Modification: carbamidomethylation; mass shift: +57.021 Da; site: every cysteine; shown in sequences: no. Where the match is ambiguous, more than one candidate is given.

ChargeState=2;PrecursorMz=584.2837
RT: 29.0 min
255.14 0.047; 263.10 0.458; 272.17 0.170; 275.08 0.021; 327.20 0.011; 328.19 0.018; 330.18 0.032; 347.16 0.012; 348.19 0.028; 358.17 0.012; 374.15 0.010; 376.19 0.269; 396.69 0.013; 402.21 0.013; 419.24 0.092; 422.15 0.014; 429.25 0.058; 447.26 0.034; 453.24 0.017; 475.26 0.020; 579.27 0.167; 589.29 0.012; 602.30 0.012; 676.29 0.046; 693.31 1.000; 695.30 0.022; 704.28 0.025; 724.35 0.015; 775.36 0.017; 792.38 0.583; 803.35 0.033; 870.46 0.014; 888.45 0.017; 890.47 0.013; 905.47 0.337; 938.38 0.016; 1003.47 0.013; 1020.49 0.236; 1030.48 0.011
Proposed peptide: FDLVNCFPR, 0.99
Modified residues: only the fixed ones
Formula: C53H78N14O14S
Mass error: -1.2 ppm
Matched intensity: 92%
Bond coverage: 7 of 8
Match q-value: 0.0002
Protein match: Lipoprotein (MXAN_4900, Q1D2R6)
Protein positions: 44-52
Species: Myxococcus xanthus
Measured neutral mass: 1166.553 Da
Termini: one end was not made by the enzyme
Residues whose order the peaks leave open: P8-R9
Marked peaks: 255.14 (y2-NH3) | 263.10 (b2) | 272.17 (y2) | 275.08 (int. NC) | 327.20 (int. LVN) | 328.19 (int. DLV) | 347.16 (y5++) | 348.19 (a3) | 358.17 (b3-H2O) | 374.15 (int. VNC) | 376.19 (b3) | 396.69 (y6++) | 402.21 (y3-NH3) | 419.24 (y3) | 422.15 (int. NCF) | 453.24 (y7++) | 579.27 (y4) | 676.29 (y5-NH3) | 693.31 (y5) | 775.36 (y6-NH3) | 792.38 (y6) | 905.47 (y7) | 1003.47 (y8-NH3) | 1020.49 (y8)

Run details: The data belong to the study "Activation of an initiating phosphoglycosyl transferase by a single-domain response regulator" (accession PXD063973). Sample from Myxococcus xanthus DK 1622. Conditions of this sample: strain: DK1622 background; material: cells. Protease: trypsin. Tandem mass spectra were obtained on Orbitrap Exploris 480 by means of HCD fragmentation.